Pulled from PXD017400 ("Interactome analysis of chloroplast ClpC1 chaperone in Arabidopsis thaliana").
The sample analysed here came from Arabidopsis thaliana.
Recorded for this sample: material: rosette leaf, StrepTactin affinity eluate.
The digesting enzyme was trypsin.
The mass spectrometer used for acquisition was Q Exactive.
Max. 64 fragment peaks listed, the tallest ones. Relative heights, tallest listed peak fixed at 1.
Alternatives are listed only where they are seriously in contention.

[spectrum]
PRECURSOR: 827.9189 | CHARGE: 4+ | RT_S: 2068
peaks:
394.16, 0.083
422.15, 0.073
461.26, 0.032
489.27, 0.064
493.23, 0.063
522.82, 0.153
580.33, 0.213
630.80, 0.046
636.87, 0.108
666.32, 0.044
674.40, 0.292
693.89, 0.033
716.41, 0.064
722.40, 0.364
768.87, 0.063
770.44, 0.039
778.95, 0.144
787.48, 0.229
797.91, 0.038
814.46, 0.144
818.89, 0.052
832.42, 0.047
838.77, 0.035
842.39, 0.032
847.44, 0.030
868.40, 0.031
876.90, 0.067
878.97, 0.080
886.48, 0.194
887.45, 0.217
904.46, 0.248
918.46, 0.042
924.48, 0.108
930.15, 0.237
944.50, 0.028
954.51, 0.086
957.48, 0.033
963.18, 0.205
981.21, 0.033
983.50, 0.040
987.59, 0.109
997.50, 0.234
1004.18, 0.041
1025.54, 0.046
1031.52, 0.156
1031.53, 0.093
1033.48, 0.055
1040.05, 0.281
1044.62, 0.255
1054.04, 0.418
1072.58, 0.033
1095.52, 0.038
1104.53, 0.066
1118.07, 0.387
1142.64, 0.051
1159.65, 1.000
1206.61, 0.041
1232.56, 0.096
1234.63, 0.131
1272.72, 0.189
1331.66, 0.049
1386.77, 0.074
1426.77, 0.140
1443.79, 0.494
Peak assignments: 489.27 y4, 674.40 y6 +GK, 787.48 y7 +I, 987.59 y9 +TV, 1044.62 y10 +G, 522.82 y10^2, 1159.65 y11 +N[Deamidated], 580.33 y11^2, 1272.72 y12 +L, 636.87 y12^2, 1386.77 y13 +N, 693.89 y13^2, 1443.79 y14 +G, 722.40 y14^2, 778.95 y15^2 +I, 814.46 y16^2 +A, 878.97 y17^2 +E, 887.45 y25^3, 930.15 y26^3 +Q, 963.18 y27^3 +V, 422.15 b4, 876.90 b16^2, 770.44 y7-NH3, 1142.64 y11-NH3, 1426.77 y14-NH3, 394.16 a4
Proposed sequence: GC[Carbamidomethyl]GFVQFANRQSAEEAIGNLN[Deamidated]GTVIGKNTVR - confident, 99%
PTMs: carbamidomethylation on C2 and deamidation on N21
Elemental formula: C140H226N44O47S
Mass error: +2.9 ppm
Matched intensity: 59%
Bonds covered: 15 of 30
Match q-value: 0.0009
Observed mass: 3307.646 Da